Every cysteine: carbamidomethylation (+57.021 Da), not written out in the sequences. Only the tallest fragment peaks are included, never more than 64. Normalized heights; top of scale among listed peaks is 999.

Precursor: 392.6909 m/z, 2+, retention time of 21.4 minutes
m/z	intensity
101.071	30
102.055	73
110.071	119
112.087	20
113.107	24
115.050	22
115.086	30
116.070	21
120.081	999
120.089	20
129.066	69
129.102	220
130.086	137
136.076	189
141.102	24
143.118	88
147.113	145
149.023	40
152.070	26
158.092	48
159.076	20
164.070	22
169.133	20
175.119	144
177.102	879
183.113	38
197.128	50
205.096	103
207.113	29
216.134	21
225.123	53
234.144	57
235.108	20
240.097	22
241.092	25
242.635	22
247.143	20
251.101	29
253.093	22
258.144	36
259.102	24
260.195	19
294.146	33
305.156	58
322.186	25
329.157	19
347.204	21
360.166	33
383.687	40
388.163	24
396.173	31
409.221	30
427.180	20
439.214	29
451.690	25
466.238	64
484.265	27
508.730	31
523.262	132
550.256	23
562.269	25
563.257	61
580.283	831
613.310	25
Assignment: GFGGGSFR
P(correct): 99%
Formula: C35H49N11O10
Explained intensity: 63%
Bond coverage: 6 of 7
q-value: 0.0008
From protein: Keratin, type I cytoskeletal 10 (KRT10, P13645)
Observed mass: 783.367 Da
Termini: one end was not made by the enzyme
Residues whose order the peaks leave open: G1-F2
What each peak is: 175.119 -> y1; 322.186 -> y2; 409.221 -> y3; 466.238 -> y4; 523.262 -> y5; 580.283 -> y6; 205.096 -> b2; 158.092 -> y1-NH3; 305.156 -> y2-NH3; 562.269 -> y6-H2O; 563.257 -> y6-NH3; 177.102 -> a2; 383.687 -> precursor-H2O(2+); 115.050 -> int. GG; 207.113 -> int. SF-CO; 235.108 -> int. SF; 259.102 -> int. GGGS; 112.087 -> Imm-R-NH3; 120.081 -> Imm-F

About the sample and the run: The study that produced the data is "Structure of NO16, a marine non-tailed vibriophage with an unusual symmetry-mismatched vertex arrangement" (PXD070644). Species in the dataset: Vibrio anguillarum and Elsinorevirus NO16. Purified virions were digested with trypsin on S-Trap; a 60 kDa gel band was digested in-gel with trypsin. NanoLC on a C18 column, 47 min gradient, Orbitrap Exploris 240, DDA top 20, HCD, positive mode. The proteins underwent trypsin digestion. Acquisition: HCD on Orbitrap Exploris 240.